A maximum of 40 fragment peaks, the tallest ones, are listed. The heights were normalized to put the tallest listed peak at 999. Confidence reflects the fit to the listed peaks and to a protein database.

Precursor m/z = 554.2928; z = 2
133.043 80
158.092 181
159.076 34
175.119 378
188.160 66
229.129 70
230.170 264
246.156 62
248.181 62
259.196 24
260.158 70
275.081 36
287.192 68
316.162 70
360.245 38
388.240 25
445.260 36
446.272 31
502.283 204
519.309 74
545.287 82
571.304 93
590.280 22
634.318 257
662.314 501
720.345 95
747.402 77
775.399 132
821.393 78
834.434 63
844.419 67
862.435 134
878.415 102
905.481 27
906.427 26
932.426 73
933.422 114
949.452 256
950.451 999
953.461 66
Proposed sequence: (tmt)-GTGGC(cam)ISAR - 99%
Elemental formula: C41[13C]4H79N14[15N]O15S; Calculated mass: 1106.5705 Da; Bonds covered: 8 of 8; Neutral mass: 1106.571 Da; Termini: one end was not made by the enzyme
Peak identities: [(133.043, "C(cam) immonium"), (158.092, "y(1)-NH3"), (159.076, "internal TG"), (175.119, "y(1)"), (229.129, "y(2)-NH3"), (230.170, "whole tag"), (246.156, "y(2)"), (259.196, "a(1)"), (275.081, "internal GGC(cam)"), (287.192, "b(1)"), (316.162, "y(3)-NH3"), (360.245, "a(2)"), (388.240, "b(2)"), (445.260, "b(3)"), (446.272, "y(4)"), (502.283, "b(4)"), (545.287, "parent-H2O²⁺"), (634.318, "a(5)"), (662.314, "b(5)"), (720.345, "y(7)"), (747.402, "a(6)"), (775.399, "b(6)"), (821.393, "y(8)"), (834.434, "a(7)"), (844.419, "b(7)-H2O"), (862.435, "b(7)")]

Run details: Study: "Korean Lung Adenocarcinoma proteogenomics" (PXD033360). Sample: Homo sapiens. Proteins were proteolysed with trypsin. Spectra were recorded on Q Exactive using HCD fragmentation.